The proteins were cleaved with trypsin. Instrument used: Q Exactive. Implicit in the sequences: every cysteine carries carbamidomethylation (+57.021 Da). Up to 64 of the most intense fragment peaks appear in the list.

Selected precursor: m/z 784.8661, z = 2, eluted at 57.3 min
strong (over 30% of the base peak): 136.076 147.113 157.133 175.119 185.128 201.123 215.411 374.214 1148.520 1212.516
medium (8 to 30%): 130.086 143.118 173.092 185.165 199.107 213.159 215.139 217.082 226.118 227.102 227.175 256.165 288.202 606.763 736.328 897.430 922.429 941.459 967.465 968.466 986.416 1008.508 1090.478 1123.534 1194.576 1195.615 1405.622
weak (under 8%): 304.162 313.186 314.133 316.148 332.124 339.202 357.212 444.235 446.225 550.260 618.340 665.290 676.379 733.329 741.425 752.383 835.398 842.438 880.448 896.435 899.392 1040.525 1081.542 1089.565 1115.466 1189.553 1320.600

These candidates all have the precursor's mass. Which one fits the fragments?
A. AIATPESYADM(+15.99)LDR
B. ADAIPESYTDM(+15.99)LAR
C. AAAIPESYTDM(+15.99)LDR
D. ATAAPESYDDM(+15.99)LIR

(A)

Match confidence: near certain
Ion assignments: immonium Y (136.076), a2 (157.133), y1 (175.119), b2 (185.128), b3 (256.165), int PES (314.133), b4-H2O (339.202), b4 (357.212), y4 (550.260), y10^2 (606.763), y5 (665.290), y6 (736.328), y7-CH4SO (835.398), y7 (899.392), y8-CH4SO (922.429), y8 (986.416), y9 (1115.466), y10-CH4SO (1148.520), y10 (1212.516), y12-CH4SO (1320.600)